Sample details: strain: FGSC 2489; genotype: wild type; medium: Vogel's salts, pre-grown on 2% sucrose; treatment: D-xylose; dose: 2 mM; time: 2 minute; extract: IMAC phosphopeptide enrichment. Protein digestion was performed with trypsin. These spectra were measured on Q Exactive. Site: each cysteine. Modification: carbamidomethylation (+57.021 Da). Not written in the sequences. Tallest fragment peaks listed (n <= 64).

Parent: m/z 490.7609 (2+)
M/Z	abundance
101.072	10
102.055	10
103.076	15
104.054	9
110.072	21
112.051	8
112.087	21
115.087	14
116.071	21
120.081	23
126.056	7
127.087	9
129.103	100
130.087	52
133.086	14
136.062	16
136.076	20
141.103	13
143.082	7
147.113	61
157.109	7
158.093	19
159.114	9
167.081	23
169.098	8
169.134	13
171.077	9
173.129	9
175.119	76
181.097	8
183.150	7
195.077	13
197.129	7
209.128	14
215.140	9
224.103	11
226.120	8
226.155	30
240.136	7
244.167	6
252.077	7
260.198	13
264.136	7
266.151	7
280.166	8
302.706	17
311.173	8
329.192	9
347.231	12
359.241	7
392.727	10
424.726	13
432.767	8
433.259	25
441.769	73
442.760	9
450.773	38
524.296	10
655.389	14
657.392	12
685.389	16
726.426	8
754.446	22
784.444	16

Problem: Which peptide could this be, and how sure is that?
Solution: KPS(ph)LQSLK - 95%

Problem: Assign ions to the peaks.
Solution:
147.113 → y1
260.198 → y2
347.231 → y3
226.155 → b2
129.103 → y1-H2O
130.087 → y1-NH3
657.392 → y6-H3PO4
754.446 → y7-H3PO4
209.128 → b2-NH3
441.769 → parent-H3PO4^2+
101.072 → Q immonium